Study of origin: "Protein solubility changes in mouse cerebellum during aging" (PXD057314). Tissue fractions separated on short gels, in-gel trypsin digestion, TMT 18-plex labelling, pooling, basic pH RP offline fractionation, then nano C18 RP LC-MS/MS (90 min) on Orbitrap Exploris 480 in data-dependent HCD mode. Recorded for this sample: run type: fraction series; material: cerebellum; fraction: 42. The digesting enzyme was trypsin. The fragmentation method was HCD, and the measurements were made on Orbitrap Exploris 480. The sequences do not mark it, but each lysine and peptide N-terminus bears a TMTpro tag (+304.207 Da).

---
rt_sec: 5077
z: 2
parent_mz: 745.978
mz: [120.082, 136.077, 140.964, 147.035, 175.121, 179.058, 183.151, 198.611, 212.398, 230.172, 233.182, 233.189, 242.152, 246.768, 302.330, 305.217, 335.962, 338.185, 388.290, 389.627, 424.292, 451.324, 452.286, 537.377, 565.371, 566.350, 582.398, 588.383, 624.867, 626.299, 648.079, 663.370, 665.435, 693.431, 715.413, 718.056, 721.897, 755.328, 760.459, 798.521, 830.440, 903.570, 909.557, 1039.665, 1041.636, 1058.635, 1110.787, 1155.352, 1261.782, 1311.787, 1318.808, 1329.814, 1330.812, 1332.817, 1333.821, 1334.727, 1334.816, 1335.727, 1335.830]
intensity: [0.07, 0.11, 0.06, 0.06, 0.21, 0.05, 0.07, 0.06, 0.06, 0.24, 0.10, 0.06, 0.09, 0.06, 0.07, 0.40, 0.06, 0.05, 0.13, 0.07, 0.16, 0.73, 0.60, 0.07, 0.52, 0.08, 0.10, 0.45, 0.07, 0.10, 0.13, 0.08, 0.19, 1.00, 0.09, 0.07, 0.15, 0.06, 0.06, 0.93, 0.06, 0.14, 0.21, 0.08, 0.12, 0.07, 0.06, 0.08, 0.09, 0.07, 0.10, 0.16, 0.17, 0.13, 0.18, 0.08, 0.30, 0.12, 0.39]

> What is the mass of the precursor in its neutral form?
Take the m/z, subtract 1.00728, multiply what remains by 2, and you get 1489.941 Da.

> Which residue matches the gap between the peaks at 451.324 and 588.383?
The difference is 137.059, which corresponds to histidine (H), residue mass 137.059.

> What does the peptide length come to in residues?
7 residues.

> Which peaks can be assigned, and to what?
y1+ +K at 451.324, y2+ +H at 588.383, y4+ +PI at 798.521, y6+ +LQ at 1039.665, b1+ +F at 452.286, b2+ +L at 565.371, b3+ +Q at 693.431, b5+ +PI at 903.570, y5-NH3+ at 909.557, a1+ at 424.292, a2+ at 537.377, a3+ at 665.435, internal LQ at 242.152, immonium F at 120.082, tag ion at 305.217

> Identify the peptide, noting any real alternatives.
FLQPIHK 0.95

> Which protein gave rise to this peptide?
Protein transport protein Sec23B (Sec23b, Q9D662), residues 231 to 237.

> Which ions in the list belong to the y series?
y1, y2, y4 and y6.

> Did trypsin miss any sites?
The peptide contains none.